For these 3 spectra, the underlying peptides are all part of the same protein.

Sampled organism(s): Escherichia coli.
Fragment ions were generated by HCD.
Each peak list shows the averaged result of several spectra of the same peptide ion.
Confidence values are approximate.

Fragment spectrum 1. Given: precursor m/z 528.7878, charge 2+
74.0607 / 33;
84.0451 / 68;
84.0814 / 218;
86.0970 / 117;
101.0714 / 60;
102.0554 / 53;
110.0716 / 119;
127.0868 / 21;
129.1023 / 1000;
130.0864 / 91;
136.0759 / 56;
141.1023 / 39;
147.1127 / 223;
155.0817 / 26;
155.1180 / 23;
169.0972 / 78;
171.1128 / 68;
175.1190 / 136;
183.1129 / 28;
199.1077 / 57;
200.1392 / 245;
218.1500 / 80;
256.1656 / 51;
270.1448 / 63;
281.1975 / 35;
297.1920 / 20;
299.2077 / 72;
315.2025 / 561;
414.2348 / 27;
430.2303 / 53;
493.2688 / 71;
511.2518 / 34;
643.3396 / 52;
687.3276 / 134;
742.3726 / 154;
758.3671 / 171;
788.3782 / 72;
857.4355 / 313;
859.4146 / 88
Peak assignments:
- K-NH3 immonium, 84.08
- y1-H2O, 129.10
- y1-NH3, 130.09
- int PA-CO, 141.10
- y1, 147.11
- int PA, 169.10
- b2-NH3, 183.11
- b2, 200.14
- y2, 218.15
- b3-H2O, 281.20
- y3-H2O, 297.19
- b3, 299.21
- y3, 315.20
- b4, 414.23
- y4, 430.23
- y9^2+, 493.27
- b5-NH3, 511.25
- y6, 643.34
- b7, 742.37
- y7, 758.37
- y8, 857.44
Best candidate: AKVN(+0.98)NVDPAK (very strong)

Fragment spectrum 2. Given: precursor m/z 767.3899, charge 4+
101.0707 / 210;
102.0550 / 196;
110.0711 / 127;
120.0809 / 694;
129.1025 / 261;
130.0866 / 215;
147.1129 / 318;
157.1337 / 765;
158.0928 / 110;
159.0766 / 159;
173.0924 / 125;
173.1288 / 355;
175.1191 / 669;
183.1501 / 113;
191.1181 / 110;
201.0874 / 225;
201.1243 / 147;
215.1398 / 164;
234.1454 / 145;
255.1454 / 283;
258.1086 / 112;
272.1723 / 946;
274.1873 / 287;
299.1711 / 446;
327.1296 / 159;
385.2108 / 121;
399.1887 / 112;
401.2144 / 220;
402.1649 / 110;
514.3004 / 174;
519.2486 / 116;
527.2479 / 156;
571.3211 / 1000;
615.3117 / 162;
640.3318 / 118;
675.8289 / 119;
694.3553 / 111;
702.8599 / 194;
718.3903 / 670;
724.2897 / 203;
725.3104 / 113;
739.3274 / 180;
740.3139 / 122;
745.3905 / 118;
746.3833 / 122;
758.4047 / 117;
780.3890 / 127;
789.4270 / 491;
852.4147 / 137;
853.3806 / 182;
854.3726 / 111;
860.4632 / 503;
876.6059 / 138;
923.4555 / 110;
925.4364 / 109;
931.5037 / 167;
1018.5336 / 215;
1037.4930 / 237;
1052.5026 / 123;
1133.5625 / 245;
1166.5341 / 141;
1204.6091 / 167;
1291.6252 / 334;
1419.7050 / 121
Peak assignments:
- Q immonium, 101.07
- E immonium, 102.06
- F immonium, 120.08
- a2, 157.13
- y1-NH3, 158.09
- int SA, 159.08
- int TA, 173.09
- y1, 175.12
- int AE, 201.09
- y2-NH3, 255.15
- int EQ, 258.11
- y2, 272.17
- b3, 299.17
- int NPD, 327.13
- int AEIA, 385.21
- int PTAE, 399.19
- y3, 401.21
- int QSAD, 402.16
- y4, 514.30
- int PTAEQ, 527.25
- y5, 571.32
- int PTAEQL, 640.33
- y6, 718.39
- b8, 780.39
- y7, 789.43
- y8, 860.46
- y9, 931.50
- y10, 1018.53
- b10, 1037.49
- y11, 1133.56
- y12, 1204.61
- y13, 1291.63
Best candidate: AINPDPTAEQLAEIAIQSADSAAAFGIEPR (very strong)

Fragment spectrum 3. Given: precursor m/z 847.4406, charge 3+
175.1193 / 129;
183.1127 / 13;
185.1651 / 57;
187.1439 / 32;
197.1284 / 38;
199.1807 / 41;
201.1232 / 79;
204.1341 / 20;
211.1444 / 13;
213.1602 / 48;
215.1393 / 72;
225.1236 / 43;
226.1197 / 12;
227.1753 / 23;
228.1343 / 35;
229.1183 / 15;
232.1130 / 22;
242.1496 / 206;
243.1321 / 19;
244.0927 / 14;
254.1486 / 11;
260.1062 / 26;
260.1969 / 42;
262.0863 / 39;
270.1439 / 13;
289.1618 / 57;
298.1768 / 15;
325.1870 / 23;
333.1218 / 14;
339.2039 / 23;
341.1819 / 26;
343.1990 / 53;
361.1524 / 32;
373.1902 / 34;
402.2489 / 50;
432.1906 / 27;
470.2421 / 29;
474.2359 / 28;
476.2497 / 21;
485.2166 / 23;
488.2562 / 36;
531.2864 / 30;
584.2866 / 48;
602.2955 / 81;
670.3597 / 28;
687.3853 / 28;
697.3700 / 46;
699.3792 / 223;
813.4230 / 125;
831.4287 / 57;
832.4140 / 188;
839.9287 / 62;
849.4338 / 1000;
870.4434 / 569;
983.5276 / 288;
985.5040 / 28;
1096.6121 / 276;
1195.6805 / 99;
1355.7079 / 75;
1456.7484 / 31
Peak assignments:
- y1, 175.12
- int VL-CO, 185.17
- int LL-CO, 199.18
- int VL, 213.16
- int EI-CO, 215.14
- int EI-H2O, 225.12
- int LL, 227.18
- int IN, 228.13
- int C(+57.02)V-CO, 232.11
- int GIA, 242.15
- int EI, 243.13
- int C(+57.02)V, 260.11
- int TC(+57.02), 262.09
- y2, 289.16
- int ATC(+57.02), 333.12
- int GIAT, 343.20
- int TC(+57.02)V, 361.15
- int C(+57.02)VL, 373.19
- y3, 402.25
- int ATC(+57.02)V, 432.19
- int TC(+57.02)VL, 474.24
- y4, 531.29
- y6, 699.38
- y7, 813.42
- y8, 870.44
- y9, 983.53
- y10, 1096.61
- y11, 1195.68
- y12, 1355.71
- y13, 1456.75
Best candidate: AAAIC(+57.02)AERGIATC(+57.02)VLLGNPAEINR (very strong)

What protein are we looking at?
Phosphate acetyltransferase (pta, P0A9M8).

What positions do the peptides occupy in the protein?
AKVNNVDPAK (199-208), AAAICAERGIATCVLLGNPAEINR (420-443), AINPDPTAEQLAEIAIQSADSAAAFGIEPR (556-585).

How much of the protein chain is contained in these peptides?
64 of 714 amino acid residues (9%).